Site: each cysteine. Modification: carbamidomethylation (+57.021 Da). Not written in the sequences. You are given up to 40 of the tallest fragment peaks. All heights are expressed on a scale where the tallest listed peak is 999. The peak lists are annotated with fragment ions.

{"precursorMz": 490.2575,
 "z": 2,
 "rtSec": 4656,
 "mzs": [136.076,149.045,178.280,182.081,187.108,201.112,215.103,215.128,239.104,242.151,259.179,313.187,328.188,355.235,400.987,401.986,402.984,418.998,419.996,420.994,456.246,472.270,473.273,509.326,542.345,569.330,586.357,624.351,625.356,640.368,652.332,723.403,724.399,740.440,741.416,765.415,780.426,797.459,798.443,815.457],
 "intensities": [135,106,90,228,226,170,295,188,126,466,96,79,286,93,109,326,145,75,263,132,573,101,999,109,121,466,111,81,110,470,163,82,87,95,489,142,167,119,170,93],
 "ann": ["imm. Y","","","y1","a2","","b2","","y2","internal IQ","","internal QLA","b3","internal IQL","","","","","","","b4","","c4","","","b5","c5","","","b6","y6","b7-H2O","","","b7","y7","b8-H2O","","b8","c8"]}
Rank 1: DVIQLATGY, probability 99%
Mods: none | Molecular formula: C44H70N10O15 | Theoretical neutral mass: 978.5022 Da | Error: -1.8 ppm | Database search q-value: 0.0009 | Protein: Phospholipid phosphatase-related protein type 3 (PLPPR3, Q6T4P5) | Order not fixed by the main ion series: D1-V2

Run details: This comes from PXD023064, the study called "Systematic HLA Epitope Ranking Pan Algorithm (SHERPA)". Biological source: Homo sapiens. Enzyme field: none; sample not digested. Fragmentation by EThcD; spectra measured on Orbitrap Fusion Lumos.